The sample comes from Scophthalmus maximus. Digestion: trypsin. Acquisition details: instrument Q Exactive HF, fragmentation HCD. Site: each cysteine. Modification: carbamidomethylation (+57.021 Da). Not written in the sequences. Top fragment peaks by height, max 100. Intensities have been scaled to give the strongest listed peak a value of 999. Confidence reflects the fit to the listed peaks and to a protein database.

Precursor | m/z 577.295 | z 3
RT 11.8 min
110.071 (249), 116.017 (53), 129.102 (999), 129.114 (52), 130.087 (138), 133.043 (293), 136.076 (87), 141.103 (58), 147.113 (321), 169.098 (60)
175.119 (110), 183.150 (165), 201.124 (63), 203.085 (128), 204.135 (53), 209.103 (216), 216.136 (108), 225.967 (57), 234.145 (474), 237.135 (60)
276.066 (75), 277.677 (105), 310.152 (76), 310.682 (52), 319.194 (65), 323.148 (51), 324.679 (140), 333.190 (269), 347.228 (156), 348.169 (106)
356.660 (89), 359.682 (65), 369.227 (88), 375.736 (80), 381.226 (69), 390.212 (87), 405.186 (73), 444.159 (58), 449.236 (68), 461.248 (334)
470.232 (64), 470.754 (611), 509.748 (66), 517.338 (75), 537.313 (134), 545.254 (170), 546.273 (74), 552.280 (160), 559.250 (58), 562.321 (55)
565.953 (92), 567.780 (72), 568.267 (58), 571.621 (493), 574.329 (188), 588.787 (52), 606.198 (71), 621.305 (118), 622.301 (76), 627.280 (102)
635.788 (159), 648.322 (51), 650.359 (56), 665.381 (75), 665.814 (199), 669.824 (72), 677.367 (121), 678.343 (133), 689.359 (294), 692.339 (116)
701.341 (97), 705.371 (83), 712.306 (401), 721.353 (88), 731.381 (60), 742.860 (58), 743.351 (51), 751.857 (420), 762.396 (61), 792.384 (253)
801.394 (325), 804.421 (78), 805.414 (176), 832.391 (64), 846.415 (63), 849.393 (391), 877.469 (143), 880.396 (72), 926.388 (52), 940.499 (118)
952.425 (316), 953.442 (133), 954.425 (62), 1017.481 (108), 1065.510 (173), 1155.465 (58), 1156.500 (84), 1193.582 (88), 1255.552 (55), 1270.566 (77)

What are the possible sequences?
KVTAHQLCDCGIISK (firm, 99%)

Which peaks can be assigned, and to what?
imm H 110.071; y1-H2O+ 129.102; y1-NH3+ 130.087; imm C(cam) 133.043; y1+ 147.113; y2-H2O+ 216.136; y2+ 234.145; internal TAH 310.152; b6-NH3++ 324.679; b6++ 333.190; y3+ 347.228; b7-NH3++ 381.226; y5+ 517.338; b5+ 537.313; parent-NH3+++ 571.621; b11-NH3++ 627.280; b11++ 635.788; b6+ 665.381; y11++ 665.814; y6+ 677.367; b12++ 692.339; y12++ 701.341; y13-H2O++ 742.860; y13-NH3++ 743.351; y13++ 751.857; y7+ 792.384; y14++ 801.394; y8+ 952.425; y9+ 1065.510; y10+ 1193.582; b11+ 1270.566
Further peaks fit a co-eluting peptide: VHSEVCPACDIASQR, 3+, precursor 576.93. Ions: y1+ 175.119; b2+ 237.135; y3+ 390.212; y4+ 461.248; b5+ 552.280; y5+ 574.329; y6+ 689.359; b6+ 712.306; y7+ 849.393; b8+ 880.396; y9+ 1017.481; b10+ 1155.465